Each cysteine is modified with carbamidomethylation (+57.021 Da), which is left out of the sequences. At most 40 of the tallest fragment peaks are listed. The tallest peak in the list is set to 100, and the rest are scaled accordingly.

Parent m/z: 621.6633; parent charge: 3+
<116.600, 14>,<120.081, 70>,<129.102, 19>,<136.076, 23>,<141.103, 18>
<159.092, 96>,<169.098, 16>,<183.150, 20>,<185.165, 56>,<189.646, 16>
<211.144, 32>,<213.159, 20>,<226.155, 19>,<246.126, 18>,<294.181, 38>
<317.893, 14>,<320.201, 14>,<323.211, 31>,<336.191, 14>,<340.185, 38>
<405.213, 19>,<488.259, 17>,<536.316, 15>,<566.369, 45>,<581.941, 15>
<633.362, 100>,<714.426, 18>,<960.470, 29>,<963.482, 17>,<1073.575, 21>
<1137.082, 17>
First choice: LVLTCLAEGSWPLEFK (prob. 90%)
Intensity explained: 60%
From protein: Protein sidekick-1 (SDK1, Q7Z5N4)
Protein's organism: Homo sapiens
Precursor neutral mass: 1861.968 Da
Order not fixed by the main ion series: L1-V2, L3-E8, G9-W11, L13-E14, F15-K16
Peak identities:
- 120.081: Imm-F
- 129.102: y1-H2O
- 159.092: Imm-W
- 183.150: PL-CO internal
- 185.165: a2
- 211.144: PL internal
- 213.159: b2
- 294.181: y2
- 340.185: PLE internal
- 405.213: y3-H2O
- 536.316: y4
- 633.362: y5
- 963.482: y8

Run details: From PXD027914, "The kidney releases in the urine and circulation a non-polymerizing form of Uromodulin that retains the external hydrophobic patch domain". The sample originates from Homo sapiens. The sample: material: urine; method: Orbitrap Exploris 480, FAIMS 3 compensation voltages, 180 min gradient. The proteins underwent trypsin digestion. The fragments were produced by HCD.